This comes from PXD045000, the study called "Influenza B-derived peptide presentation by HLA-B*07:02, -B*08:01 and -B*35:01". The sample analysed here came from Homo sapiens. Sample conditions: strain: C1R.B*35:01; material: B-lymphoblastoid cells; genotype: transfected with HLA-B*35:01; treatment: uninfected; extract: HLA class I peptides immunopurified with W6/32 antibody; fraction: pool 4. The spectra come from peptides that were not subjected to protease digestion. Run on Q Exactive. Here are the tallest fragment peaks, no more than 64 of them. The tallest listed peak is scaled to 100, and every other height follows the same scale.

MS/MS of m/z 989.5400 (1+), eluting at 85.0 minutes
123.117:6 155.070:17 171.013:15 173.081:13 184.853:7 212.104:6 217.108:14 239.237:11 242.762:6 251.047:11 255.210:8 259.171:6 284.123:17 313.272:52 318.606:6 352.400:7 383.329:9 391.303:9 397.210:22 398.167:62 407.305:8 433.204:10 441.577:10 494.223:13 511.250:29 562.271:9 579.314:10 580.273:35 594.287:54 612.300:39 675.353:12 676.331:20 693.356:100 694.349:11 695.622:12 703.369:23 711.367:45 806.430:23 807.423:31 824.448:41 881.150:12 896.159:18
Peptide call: NPADITVLF
How sure: confident
Modified residues: none; Chemical formula: C46H72N10O14; Calculated monoisotopic mass: 988.5229 Da; Intensity explained: 57%; Bond coverage: 6 of 8; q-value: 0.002; Source protein: Negative elongation factor C/D (NELFCD, Q8IXH7); Residues: 306-314; Order taken from the database: N1-P2, A3-D4
Ions assigned: b2 (212.104), internal PAD (284.123), internal PADI (397.210), b4 (398.167), b5-NH3 (494.223), b5 (511.250), b6-H2O (594.287), b6 (612.300), b7-H2O (693.356), b7-NH3 (694.349), b7 (711.367), b8-H2O (806.430), b8-NH3 (807.423), b8 (824.448)